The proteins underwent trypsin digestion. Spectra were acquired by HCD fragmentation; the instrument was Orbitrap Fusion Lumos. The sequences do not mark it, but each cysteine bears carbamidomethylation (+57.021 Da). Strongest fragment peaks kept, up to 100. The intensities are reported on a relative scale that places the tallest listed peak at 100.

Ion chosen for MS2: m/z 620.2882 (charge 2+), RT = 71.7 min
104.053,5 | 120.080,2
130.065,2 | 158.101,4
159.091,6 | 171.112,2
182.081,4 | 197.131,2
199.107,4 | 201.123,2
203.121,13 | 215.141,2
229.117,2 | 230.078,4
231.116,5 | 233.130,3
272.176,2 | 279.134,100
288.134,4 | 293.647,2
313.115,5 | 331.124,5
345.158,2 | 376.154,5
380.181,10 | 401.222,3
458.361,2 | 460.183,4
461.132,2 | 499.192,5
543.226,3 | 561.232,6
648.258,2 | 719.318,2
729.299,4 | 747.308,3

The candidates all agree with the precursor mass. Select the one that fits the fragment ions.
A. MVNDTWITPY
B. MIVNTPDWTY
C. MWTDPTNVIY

A, MVNDTWITPY. b and y ions matched in the spectrum: 8 for A, 1 for B and 1 for C.

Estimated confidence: very strong
Explained peaks: immonium M (104.05), immonium W (159.09), int TP-CO (171.11), y1 (182.08), int TP (199.11), a2 (203.12), int ND (230.08), b2 (231.12), y2 (279.13), int TW (288.13), int NDT-H2O (313.12), int NDT (331.12), b3 (345.16), y3 (380.18), b4 (460.18), b5-H2O (543.23), b5 (561.23), a6 (719.32), b6-H2O (729.30), b6 (747.31)